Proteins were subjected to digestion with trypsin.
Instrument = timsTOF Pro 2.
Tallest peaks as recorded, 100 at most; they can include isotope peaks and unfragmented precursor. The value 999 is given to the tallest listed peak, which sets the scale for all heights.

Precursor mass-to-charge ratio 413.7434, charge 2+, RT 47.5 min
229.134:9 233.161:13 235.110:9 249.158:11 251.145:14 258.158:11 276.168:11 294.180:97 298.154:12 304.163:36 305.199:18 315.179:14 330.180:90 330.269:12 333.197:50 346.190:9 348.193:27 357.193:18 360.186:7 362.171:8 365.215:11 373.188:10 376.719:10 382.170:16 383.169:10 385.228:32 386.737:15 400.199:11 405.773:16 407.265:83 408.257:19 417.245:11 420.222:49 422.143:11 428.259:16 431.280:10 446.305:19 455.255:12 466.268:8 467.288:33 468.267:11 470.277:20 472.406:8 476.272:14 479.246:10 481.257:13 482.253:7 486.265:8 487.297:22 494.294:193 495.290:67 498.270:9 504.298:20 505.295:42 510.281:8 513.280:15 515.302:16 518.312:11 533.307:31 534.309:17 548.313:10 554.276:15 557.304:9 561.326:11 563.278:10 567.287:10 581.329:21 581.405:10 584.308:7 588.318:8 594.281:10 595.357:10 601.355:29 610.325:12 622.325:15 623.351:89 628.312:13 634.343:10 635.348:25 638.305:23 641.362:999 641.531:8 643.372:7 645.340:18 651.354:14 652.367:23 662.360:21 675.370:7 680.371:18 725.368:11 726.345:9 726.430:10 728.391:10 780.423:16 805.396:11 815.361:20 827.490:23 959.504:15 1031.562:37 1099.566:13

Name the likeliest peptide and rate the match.
- GKFSLFK - firm

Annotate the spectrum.
276.17 y2-H2O, 294.18 y2, 305.20 a3, 315.18 b3-H2O, 330.18 internal-FSL-H2O, 333.20 b3, 348.19 internal-FSL, 376.72 y6-NH3(2+), 385.23 y6(2+), 407.27 y3, 420.22 b4, 494.29 y4, 515.30 b5-H2O, 533.31 b5, 534.31 b5+i, 623.35 y5-H2O, 641.36 y5, 662.36 b6-H2O, 680.37 b6

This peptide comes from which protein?
Neuroblast differentiation-associated protein AHNAK (AHNAK, Q09666), residues 5766 to 5772.

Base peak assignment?
m/z 641.362 corresponds to y5, i.e. the last 5 residues (FSLFK), charge 1+.

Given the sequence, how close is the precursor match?
The calculated value is m/z 413.7447, and the resulting error is -3.2 ppm.